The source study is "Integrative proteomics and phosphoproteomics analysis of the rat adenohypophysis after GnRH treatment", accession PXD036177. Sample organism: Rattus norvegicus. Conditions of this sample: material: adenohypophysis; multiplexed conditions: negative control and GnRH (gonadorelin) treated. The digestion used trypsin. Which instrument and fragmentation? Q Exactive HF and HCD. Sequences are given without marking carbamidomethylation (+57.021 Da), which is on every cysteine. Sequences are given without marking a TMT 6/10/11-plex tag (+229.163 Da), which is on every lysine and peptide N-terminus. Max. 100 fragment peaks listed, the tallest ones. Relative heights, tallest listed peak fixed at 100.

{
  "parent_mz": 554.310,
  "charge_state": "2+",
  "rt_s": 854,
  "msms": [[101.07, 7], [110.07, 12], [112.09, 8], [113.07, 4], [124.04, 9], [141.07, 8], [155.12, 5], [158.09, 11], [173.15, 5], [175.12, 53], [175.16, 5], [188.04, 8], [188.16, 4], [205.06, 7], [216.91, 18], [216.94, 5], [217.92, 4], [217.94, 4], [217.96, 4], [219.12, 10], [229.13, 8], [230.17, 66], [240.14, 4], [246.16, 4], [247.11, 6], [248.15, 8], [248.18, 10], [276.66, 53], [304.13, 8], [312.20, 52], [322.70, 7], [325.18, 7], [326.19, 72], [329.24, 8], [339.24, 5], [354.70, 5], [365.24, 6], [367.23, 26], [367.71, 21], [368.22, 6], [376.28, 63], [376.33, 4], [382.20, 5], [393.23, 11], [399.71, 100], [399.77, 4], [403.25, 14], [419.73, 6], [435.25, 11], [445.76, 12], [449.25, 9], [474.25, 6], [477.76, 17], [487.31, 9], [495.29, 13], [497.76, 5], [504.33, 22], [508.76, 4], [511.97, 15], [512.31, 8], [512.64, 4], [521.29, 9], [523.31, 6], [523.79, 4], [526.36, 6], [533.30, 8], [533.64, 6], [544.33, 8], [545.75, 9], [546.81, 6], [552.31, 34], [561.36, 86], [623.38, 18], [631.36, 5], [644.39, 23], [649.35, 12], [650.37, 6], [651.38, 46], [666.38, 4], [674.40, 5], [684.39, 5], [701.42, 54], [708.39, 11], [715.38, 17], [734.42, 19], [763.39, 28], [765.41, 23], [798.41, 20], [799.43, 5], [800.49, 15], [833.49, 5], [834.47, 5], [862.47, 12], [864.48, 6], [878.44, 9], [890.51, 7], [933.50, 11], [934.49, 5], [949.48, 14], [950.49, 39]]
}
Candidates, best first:
#1 YGAQNVAR [highly likely]
PTMs: only the fixed ones
Theoretical neutral mass: 1106.6035 Da
Matched intensity: 18%
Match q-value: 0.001
Neutral mass: 1106.605 Da
Order not shown by the fragments: G2-A3
Peaks accounted for: y1 (175.12); y2 (246.16); y7 (715.38); b1 (393.23); b3 (521.29); b4 (649.35); b5 (763.39); b6 (862.47); b7 (933.50); y1-NH3 (158.09); y2-NH3 (229.13); a1 (365.24); a6 (834.47); immonium Q (101.07); immonium R-NH3 (112.09); tag ion (230.17)